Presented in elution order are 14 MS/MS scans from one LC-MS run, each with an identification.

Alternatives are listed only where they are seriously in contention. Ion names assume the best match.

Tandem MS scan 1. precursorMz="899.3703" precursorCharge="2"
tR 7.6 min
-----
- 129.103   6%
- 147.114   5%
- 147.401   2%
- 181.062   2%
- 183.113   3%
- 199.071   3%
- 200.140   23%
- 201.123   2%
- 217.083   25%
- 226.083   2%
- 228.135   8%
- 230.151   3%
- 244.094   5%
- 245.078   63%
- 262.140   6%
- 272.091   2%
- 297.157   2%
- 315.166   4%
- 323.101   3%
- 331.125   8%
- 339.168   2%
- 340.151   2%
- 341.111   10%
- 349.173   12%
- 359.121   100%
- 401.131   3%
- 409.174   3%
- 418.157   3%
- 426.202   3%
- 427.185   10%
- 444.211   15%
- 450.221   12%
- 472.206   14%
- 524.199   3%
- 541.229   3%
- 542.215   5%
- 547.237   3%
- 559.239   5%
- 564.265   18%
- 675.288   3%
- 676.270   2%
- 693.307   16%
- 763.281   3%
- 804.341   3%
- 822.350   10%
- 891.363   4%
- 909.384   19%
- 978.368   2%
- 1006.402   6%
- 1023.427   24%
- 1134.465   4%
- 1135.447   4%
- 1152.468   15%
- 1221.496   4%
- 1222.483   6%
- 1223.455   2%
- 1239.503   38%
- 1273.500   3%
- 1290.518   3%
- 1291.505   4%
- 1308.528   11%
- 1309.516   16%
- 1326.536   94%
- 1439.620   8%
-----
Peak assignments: {"147.114": "y(1) +K", "262.140": "y(2) +D", "349.173": "y(3) +S", "450.221": "y(4) +T", "564.265": "y(5) +N", "693.307": "y(6) +E", "822.350": "y(7) +E", "909.384": "y(8) +S", "1023.427": "y(9) +N", "1152.468": "y(10) +E", "1239.503": "y(11) +S", "1326.536": "y(12) +S", "1439.620": "y(13) +I", "245.078": "b(2) +DE", "359.121": "b(3) +N", "472.206": "b(4) +I", "559.239": "b(5) +S", "129.103": "y(1)-H2O", "547.237": "y(5)-NH3", "804.341": "y(7)-H2O", "1006.402": "y(9)-NH3", "1134.465": "y(10)-H2O", "1135.447": "y(10)-NH3", "1221.496": "y(11)-H2O", "1222.483": "y(11)-NH3", "1308.528": "y(12)-H2O", "1309.516": "y(12)-NH3", "341.111": "b(3)-H2O", "541.229": "b(5)-H2O", "542.215": "b(5)-NH3", "217.083": "a(2)", "331.125": "a(3)", "444.211": "a(4)", "183.113": "int IS-H2O", "200.140": "int NI-CO", "201.123": "int IS", "226.083": "int EN-H2O", "228.135": "int NI", "244.094": "int EN", "297.157": "int NIS-H2O", "315.166": "int NIS", "418.157": "int SSEN"}
Leading candidate: DENISSENSEENTSDK
Confidence: confident
Elemental formula: C68H108N20O37
Monoisotopic mass: 1796.7184 Da
Matched intensity: 90%
Stretches of unproven order: D1-E2

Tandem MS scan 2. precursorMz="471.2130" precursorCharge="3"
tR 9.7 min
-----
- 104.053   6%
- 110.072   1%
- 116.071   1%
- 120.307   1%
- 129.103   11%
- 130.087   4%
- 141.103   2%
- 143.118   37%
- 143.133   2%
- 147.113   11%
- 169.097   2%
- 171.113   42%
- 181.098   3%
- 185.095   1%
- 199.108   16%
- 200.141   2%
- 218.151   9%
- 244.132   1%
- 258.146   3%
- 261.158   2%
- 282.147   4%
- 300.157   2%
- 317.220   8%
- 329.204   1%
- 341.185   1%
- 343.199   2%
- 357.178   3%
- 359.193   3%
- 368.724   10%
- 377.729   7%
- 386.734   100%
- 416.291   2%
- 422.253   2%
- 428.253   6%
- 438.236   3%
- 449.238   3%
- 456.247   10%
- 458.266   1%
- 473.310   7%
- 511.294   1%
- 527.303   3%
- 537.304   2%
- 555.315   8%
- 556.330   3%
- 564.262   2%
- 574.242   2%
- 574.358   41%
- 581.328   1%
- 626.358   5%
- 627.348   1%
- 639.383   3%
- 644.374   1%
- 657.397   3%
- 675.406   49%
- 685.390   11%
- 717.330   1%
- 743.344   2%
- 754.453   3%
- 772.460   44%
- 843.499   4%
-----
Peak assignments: {"147.113": "y(1) +K", "261.158": "y(2) +N", "449.238": "y(4) +ST", "564.262": "y(5) +D", "244.132": "b(2) +KD", "343.199": "b(3) +V", "717.330": "b(6) +EMN", "129.103": "y(1)-H2O", "130.087": "y(1)-NH3", "104.053": "immonium M"}
Leading candidate: KDVEMNMDSTNK
Confidence: probable
Elemental formula: C55H94N16O23S2
Monoisotopic mass: 1410.6119 Da
Matched intensity: 8%
Stretches of unproven order: K1-D2, E4-N6, S9-T10
Probably mixed in: VAPTTGVVAK, charge 2, m/z 471.79; its peaks: b(2) 171.113, y(2) 218.151, y(3) 317.220, y(4) 416.291, y(5) 473.310, y(6) 574.358, b(7) 626.358, y(7) 675.406, y(8) 772.460, y(9) 843.499

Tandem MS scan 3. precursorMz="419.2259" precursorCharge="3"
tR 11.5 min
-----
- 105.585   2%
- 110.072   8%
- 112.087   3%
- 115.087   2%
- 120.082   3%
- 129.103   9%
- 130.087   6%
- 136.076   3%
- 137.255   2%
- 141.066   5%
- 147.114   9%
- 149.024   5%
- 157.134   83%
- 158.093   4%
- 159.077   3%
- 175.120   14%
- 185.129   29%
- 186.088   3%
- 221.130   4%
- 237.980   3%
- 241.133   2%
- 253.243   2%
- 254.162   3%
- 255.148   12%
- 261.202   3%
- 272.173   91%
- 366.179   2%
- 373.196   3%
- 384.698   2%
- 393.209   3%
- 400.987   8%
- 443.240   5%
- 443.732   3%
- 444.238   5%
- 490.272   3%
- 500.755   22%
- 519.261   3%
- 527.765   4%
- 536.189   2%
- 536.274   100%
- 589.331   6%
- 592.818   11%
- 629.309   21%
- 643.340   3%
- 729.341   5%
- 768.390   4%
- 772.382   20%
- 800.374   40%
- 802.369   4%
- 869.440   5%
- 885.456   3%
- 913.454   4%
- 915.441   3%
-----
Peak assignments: {"175.120": "y(1) +R", "272.173": "y(2) +P", "629.309": "y(5) +PME", "393.209": "y(6)²⁺ +R", "443.732": "y(7)²⁺ +T", "500.755": "y(8)²⁺ +N", "536.274": "y(9)²⁺ +A", "592.818": "y(10)²⁺ +L", "185.129": "b(2) +AL", "158.093": "y(1)-NH3", "254.162": "y(2)-H2O", "255.148": "y(2)-NH3", "768.390": "y(6)-NH3", "384.698": "y(6)-NH3²⁺", "869.440": "y(7)-NH3", "527.765": "y(9)-NH3²⁺", "157.134": "a(2)", "186.088": "int AN", "443.240": "int ANTR", "112.087": "immonium R-NH3"}
Leading candidate: ALANTRPMEPR
Confidence: confident
Elemental formula: C52H90N18O16S
Monoisotopic mass: 1254.6503 Da
Matched intensity: 70%
Stretches of unproven order: P7-E9

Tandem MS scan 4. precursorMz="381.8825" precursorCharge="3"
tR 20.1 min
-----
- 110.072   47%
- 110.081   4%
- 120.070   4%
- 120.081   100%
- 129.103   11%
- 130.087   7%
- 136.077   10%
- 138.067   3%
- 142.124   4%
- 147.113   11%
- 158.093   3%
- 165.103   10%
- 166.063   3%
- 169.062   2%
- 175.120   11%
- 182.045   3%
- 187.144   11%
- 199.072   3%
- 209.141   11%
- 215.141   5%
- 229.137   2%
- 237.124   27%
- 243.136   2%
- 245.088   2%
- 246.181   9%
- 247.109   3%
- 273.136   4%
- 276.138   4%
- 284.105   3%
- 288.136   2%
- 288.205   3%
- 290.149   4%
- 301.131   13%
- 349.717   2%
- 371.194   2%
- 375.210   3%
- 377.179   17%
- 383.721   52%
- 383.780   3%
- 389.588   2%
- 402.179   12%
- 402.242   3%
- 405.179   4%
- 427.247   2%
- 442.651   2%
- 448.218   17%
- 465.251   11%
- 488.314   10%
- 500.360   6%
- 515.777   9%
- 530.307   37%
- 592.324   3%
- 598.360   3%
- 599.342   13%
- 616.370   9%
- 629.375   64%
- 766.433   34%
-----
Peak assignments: {"175.120": "y(1) +R", "288.205": "y(2) +L", "530.307": "y(4) +QN", "629.375": "y(5) +V", "766.433": "y(6) +H", "383.721": "y(6)²⁺", "465.251": "y(7)²⁺ +Y", "515.777": "y(8)²⁺ +T", "215.141": "b(2) +IT", "158.093": "y(1)-NH3", "375.210": "y(6)-NH3²⁺", "187.144": "a(2)", "273.136": "int YH-CO", "301.131": "int YH", "402.179": "int TYH", "110.072": "immonium H", "136.077": "immonium Y"}
Leading candidate: ITYHVQNLR
Confidence: confident
Elemental formula: C51H82N16O14
Monoisotopic mass: 1142.6196 Da
Matched intensity: 50%
Stretches of unproven order: Q6-N7

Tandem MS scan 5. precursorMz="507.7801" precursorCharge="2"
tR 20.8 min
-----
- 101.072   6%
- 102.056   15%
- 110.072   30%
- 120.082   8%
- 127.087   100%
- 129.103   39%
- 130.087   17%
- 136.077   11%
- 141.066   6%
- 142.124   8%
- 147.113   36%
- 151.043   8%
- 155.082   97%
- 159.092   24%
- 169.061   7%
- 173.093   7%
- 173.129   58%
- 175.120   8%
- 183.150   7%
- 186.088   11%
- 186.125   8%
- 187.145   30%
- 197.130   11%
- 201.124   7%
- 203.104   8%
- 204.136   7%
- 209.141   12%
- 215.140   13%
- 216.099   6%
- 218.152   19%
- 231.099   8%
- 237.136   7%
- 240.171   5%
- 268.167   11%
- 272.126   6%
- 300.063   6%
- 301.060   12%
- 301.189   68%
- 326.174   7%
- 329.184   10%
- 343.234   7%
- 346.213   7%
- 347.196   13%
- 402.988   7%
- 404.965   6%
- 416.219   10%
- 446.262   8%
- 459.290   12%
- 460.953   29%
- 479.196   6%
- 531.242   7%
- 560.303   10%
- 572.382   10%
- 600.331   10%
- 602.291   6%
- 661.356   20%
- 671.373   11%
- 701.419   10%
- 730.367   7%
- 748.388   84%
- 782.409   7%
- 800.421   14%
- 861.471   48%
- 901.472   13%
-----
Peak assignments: {"147.113": "y(1) +K", "204.136": "y(2) +G", "301.189": "y(3) +P", "416.219": "y(4) +D", "600.331": "y(6) +AL", "671.373": "y(7) +A", "800.421": "y(8) +E", "901.472": "y(9) +T", "215.140": "b(2) +IT", "129.103": "y(1)-H2O", "130.087": "y(1)-NH3", "186.125": "y(2)-H2O", "782.409": "y(8)-H2O", "197.130": "b(2)-H2O", "326.174": "b(3)-H2O", "187.145": "a(2)", "272.126": "int EAA", "102.056": "immonium E"}
Leading candidate: ITEAALDPGK
Confidence: confident
Elemental formula: C44H75N11O16
Monoisotopic mass: 1013.5393 Da
Matched intensity: 28%
Stretches of unproven order: A5-L6

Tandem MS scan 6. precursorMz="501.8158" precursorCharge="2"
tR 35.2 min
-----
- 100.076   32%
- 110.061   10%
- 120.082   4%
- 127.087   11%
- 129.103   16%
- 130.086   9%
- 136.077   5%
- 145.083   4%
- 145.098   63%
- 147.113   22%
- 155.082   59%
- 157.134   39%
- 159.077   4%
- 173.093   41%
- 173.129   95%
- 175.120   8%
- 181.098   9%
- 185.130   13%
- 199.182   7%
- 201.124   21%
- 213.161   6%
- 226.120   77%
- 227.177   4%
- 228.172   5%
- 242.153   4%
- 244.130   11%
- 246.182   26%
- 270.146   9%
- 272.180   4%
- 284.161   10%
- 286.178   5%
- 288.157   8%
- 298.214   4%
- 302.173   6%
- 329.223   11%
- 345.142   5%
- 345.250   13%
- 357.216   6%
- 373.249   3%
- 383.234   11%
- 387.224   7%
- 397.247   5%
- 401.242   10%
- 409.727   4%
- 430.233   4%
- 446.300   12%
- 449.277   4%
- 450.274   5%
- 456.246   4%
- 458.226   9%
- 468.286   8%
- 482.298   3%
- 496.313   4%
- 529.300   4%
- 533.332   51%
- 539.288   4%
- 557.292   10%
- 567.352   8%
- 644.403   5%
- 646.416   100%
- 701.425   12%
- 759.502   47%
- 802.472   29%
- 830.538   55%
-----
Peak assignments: {"147.113": "y(1) +K", "246.182": "y(2) +V", "345.250": "y(3) +V", "446.300": "y(4) +T", "533.332": "y(5) +S", "646.416": "y(6) +I", "759.502": "y(7) +I", "830.538": "y(8) +A", "173.093": "b(2) +AT", "244.130": "b(3) +A", "357.216": "b(4) +I", "129.103": "y(1)-H2O", "130.086": "y(1)-NH3", "228.172": "y(2)-H2O", "155.082": "b(2)-H2O", "226.120": "b(3)-H2O", "145.098": "a(2)", "157.134": "int AI-CO", "173.129": "int IS-CO", "185.130": "int AI", "199.182": "int II-CO", "201.124": "int IS", "227.177": "int II", "270.146": "int STV-H2O", "284.161": "int IST-H2O", "286.178": "int TAI", "288.157": "int STV", "298.214": "int AII", "302.173": "int IST", "387.224": "int STVV", "401.242": "int ISTV"}
Leading candidate: ATAIISTVVK
Confidence: confident
Elemental formula: C45H83N11O14
Monoisotopic mass: 1001.6121 Da
Matched intensity: 77%
Stretches of unproven order: A1-T2

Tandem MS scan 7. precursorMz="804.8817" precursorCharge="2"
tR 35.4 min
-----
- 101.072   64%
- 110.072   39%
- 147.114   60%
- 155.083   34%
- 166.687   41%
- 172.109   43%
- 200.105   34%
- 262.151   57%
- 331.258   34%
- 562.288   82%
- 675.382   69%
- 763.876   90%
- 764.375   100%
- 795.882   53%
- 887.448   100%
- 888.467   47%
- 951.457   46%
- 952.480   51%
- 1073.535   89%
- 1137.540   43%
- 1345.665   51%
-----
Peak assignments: {"262.151": "y(2) +SR", "562.288": "y(5) +NSV", "675.382": "y(6) +L", "951.457": "y(8) +M(ox)E", "1137.540": "y(9) +W", "200.105": "b(2) +QA", "1073.535": "y(9)-CH4SO", "101.072": "a(1)", "172.109": "a(2)", "795.882": "p-H2O²⁺"}
Leading candidate: QASGQWM(ox)ELNSVSR
Confidence: probable
Elemental formula: C66H105N21O24S
Monoisotopic mass: 1607.7362 Da
Matched intensity: 47%
Stretches of unproven order: Q1-A2, S3-Q5, M7-E8, N10-V12, S13-R14

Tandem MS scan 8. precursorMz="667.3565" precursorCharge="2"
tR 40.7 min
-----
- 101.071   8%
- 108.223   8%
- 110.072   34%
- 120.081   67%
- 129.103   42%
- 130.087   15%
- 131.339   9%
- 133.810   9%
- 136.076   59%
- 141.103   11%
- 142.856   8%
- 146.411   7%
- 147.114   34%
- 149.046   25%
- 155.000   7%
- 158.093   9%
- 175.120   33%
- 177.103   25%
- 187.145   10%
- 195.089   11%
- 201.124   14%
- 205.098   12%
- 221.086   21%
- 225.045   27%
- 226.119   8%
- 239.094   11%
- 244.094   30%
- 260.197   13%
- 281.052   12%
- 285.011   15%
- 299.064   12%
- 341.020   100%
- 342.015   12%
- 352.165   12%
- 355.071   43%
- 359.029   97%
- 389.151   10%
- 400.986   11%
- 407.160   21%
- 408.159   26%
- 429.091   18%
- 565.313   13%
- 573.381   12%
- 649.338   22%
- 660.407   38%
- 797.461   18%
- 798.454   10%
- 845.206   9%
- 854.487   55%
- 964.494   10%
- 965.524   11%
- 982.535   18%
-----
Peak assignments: {"175.120": "y(1) +R", "573.381": "y(5)", "660.407": "y(6) +S", "797.461": "y(7) +H", "854.487": "y(8) +G", "565.313": "y(10)²⁺ +FQ", "205.098": "b(2) +GF", "352.165": "b(3) +F", "158.093": "y(1)-NH3", "965.524": "y(9)-NH3", "177.103": "a(2)", "101.071": "immonium Q", "110.072": "immonium H", "120.081": "immonium F"}
Leading candidate: GFFQGHSATLLR
Confidence: confident
Elemental formula: C61H92N18O16
Monoisotopic mass: 1332.6939 Da
Matched intensity: 30%
Stretches of unproven order: G1-F2, A8-L11

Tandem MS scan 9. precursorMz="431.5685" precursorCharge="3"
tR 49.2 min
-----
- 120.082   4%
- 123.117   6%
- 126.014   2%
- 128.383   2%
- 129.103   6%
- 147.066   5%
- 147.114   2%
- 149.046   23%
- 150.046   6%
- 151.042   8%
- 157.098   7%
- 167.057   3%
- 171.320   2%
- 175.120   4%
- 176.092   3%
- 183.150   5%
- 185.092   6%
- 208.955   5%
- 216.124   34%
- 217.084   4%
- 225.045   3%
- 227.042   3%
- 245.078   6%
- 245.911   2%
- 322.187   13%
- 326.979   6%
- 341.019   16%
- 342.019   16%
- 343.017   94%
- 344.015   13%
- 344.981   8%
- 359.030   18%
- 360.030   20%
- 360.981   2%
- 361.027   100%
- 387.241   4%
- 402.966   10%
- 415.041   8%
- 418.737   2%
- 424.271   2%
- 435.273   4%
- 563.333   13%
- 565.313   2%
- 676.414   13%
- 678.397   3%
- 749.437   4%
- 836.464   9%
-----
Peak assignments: {"175.120": "y(1) +R", "322.187": "y(2) +F", "565.313": "y(4) +KD", "678.397": "y(5) +L", "749.437": "y(6) +A", "836.464": "y(7) +S", "418.737": "y(7)²⁺", "120.082": "immonium F"}
Leading candidate: VDELSALKDFR
Confidence: probable
Elemental formula: C57H93N15O19
Monoisotopic mass: 1291.6772 Da
Matched intensity: 8%
Stretches of unproven order: V1-L4, K8-D9

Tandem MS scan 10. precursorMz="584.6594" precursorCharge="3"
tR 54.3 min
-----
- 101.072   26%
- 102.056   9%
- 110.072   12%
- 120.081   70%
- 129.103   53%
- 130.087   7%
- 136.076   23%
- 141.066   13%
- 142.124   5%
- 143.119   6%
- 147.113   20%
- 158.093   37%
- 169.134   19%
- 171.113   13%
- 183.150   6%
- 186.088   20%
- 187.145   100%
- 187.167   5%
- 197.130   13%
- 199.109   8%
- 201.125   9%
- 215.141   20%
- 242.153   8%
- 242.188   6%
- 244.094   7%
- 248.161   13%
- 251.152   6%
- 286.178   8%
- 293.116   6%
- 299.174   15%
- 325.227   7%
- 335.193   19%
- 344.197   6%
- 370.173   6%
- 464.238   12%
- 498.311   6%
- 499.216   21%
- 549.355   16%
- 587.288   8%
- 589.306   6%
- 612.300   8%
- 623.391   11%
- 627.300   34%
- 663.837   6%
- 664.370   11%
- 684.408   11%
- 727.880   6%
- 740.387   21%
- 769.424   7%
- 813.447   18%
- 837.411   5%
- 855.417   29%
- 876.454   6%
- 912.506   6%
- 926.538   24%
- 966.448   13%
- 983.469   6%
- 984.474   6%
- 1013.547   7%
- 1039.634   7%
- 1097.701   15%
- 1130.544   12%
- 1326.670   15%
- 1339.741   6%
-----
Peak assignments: {"147.113": "y(1) +K", "248.161": "y(2) +T", "498.311": "y(4) +HL", "684.408": "y(6) +SV", "813.447": "y(7) +E", "926.538": "y(8) +I", "1039.634": "y(9) +I", "1339.741": "y(12) +GNE", "769.424": "y(14)²⁺ +PT", "215.141": "b(2) +TI", "129.103": "y(1)-H2O", "130.087": "y(1)-NH3", "197.130": "b(2)-H2O", "187.145": "a(2)", "370.173": "int PTGN", "499.216": "int PTGNE", "612.300": "int PTGNEI", "102.056": "immonium E", "110.072": "immonium H"}
Leading candidate: TIPTGNEIIESVHLTK
Confidence: confident
Elemental formula: C77H130N20O26
Monoisotopic mass: 1750.9465 Da
Matched intensity: 38%
Stretches of unproven order: T1-I2, P3-T4, G5-E7, S11-V12, H13-L14

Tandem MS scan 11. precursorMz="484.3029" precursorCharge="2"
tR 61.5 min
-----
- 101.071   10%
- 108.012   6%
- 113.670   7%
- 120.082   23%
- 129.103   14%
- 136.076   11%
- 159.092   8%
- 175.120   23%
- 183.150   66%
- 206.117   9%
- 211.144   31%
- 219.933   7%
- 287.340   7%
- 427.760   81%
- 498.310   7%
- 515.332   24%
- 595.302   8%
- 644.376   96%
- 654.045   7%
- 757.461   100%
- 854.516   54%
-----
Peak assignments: {"175.120": "y(1) +R", "515.332": "y(4) +NLL", "644.376": "y(5) +E", "757.461": "y(6) +L", "854.516": "y(7) +P", "427.760": "y(7)²⁺", "211.144": "b(2) +LP", "498.310": "y(4)-NH3", "183.150": "a(2)"}
Leading candidate: LPLENLLR
Confidence: confident
Elemental formula: C44H78N12O12
Monoisotopic mass: 966.5862 Da
Matched intensity: 81%
Stretches of unproven order: N5-L7

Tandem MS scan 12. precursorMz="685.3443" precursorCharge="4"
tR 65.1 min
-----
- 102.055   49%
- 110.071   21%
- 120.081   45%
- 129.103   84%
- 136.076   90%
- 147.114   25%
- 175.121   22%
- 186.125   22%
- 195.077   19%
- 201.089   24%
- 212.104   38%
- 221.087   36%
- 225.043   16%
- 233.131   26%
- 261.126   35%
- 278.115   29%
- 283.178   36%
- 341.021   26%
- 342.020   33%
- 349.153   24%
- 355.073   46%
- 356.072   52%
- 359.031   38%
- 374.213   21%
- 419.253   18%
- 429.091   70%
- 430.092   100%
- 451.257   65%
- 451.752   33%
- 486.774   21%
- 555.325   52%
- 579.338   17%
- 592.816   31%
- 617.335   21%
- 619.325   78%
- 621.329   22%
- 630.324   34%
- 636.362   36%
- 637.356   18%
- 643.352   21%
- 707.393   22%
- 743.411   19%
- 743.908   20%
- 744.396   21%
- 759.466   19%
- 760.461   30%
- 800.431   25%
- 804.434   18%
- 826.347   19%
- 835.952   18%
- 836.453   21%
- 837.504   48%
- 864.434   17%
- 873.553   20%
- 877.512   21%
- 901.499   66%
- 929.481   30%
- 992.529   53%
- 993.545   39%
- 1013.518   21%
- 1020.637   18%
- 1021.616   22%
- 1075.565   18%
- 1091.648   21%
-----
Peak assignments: {"175.121": "y(1) +R", "826.347": "y(7)", "630.324": "b(12)²⁺", "743.411": "b(14)²⁺ +IL", "800.431": "b(15)²⁺ +N", "835.952": "b(16)²⁺ +A", "619.325": "b(6)-H2O", "621.329": "b(12)-H2O²⁺", "102.055": "immonium E", "110.071": "immonium H", "743.908": "b(14)²⁺ 13C", "836.453": "b(16)²⁺ 13C"}
Leading candidate: ALHDISGIDHSLILNALESTNSM(ox)DR
Confidence: probable
Elemental formula: C114H188N34O42S
Monoisotopic mass: 2737.3341 Da
Matched intensity: 16%
Stretches of unproven order: A1-L12, L17-E18, S19-D24

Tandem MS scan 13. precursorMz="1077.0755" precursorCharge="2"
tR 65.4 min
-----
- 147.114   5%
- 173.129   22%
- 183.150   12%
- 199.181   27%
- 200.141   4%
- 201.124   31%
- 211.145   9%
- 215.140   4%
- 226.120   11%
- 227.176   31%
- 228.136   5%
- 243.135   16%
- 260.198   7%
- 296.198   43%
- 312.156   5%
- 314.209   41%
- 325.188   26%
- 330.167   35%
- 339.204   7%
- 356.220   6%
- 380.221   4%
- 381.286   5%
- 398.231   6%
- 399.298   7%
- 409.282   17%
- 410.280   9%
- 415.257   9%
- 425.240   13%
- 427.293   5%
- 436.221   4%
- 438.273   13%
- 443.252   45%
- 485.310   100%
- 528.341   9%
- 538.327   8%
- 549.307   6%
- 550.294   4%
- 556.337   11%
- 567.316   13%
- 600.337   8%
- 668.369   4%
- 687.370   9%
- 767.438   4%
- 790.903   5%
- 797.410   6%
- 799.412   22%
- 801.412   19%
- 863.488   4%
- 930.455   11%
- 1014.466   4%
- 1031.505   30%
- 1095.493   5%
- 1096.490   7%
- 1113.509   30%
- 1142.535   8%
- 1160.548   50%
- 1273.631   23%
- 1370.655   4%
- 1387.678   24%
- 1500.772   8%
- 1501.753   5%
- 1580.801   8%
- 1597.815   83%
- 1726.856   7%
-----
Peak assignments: {"147.114": "y(1) +K", "260.198": "y(2) +L", "485.310": "y(4) +PQ", "600.337": "y(5) +D", "687.370": "y(6) +S", "801.412": "y(7) +N", "930.455": "y(8) +E", "1031.505": "y(9) +T", "1160.548": "y(10) +E", "1273.631": "y(11) +I", "1387.678": "y(12) +N", "1500.772": "y(13) +L", "1597.815": "y(14) +P", "799.412": "y(14)²⁺", "1726.856": "y(15) +E", "227.176": "b(2) +IL", "314.209": "b(3) +S", "427.293": "b(4) +L", "556.337": "b(5) +E", "1142.535": "y(10)-H2O", "1370.655": "y(12)-NH3", "1580.801": "y(14)-NH3", "790.903": "y(14)-NH3²⁺", "296.198": "b(3)-H2O", "409.282": "b(4)-H2O", "538.327": "b(5)-H2O", "863.488": "b(8)-NH3", "199.181": "a(2)", "399.298": "a(4)", "528.341": "a(5)", "173.129": "int LS-CO", "183.150": "int PL-CO", "200.141": "int LN-CO", "201.124": "int LS", "211.145": "int PL", "215.140": "int LE-CO", "226.120": "int PQ", "228.136": "int LN", "243.135": "int LE", "312.156": "int SLE-H2O", "325.188": "int PLN", "330.167": "int SLE", "339.204": "int PQL", "438.273": "int PLNI", "443.252": "int LSLE", "567.316": "int PLNIE"}
Leading candidate: ILSLEPLNIETENSDPQLK
Confidence: confident
Elemental formula: C94H157N23O34
Monoisotopic mass: 2152.1263 Da
Matched intensity: 87%
Stretches of unproven order: P16-Q17

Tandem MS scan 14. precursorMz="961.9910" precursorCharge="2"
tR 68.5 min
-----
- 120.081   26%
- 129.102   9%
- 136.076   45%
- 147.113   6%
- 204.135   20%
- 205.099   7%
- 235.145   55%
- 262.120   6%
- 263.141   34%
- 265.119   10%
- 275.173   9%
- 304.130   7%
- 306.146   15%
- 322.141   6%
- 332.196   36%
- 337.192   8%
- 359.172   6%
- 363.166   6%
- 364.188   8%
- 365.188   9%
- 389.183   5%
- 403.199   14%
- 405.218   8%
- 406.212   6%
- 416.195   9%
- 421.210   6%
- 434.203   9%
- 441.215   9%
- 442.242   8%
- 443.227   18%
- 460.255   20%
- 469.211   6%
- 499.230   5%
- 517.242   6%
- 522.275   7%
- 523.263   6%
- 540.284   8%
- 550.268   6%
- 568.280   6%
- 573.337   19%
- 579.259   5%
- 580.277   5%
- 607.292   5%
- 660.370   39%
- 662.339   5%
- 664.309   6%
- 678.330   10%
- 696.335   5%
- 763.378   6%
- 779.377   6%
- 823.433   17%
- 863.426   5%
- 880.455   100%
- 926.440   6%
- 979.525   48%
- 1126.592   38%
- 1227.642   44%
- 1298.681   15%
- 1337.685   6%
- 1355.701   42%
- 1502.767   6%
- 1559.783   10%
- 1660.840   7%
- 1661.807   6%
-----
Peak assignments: {"147.113": "y(1) +K", "204.135": "y(2) +G", "275.173": "y(3) +A", "332.196": "y(4) +G", "460.255": "y(5) +Q", "573.337": "y(6) +L", "660.370": "y(7) +S", "823.433": "y(8) +Y", "880.455": "y(9) +G", "979.525": "y(10) +V", "1126.592": "y(11) +F", "1227.642": "y(12) +T", "1298.681": "y(13) +A", "1355.701": "y(14) +G", "1502.767": "y(15) +F", "1559.783": "y(16) +G", "1660.840": "y(17) +T", "263.141": "b(2) +VY", "364.188": "b(3) +T", "421.210": "b(4) +G", "568.280": "b(5) +F", "696.335": "b(7) +GA", "129.102": "y(1)-H2O", "443.227": "y(5)-NH3", "863.426": "y(9)-NH3", "1337.685": "y(14)-H2O", "403.199": "b(4)-H2O", "550.268": "b(5)-H2O", "607.292": "b(6)-H2O", "678.330": "b(7)-H2O", "779.377": "b(8)-H2O", "926.440": "b(9)-H2O", "235.145": "a(2)", "540.284": "a(5)", "205.099": "int GF", "262.120": "int GFG", "265.119": "int YT", "304.130": "int YTG-H2O", "306.146": "int TGF", "322.141": "int YTG", "363.166": "int TGFG", "405.218": "int TFVG", "469.211": "int YTGF", "120.081": "immonium F", "136.076": "immonium Y"}
Leading candidate: VYTGFGATFVGYSLQGAGK
Confidence: confident
Elemental formula: C90H131N21O26
Monoisotopic mass: 1921.9574 Da
Matched intensity: 87%
Stretches of unproven order: V1-Y2

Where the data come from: The biological material was derived from Saccharomyces cerevisiae. The digesting enzyme was trypsin. Precursors were fragmented using HCD.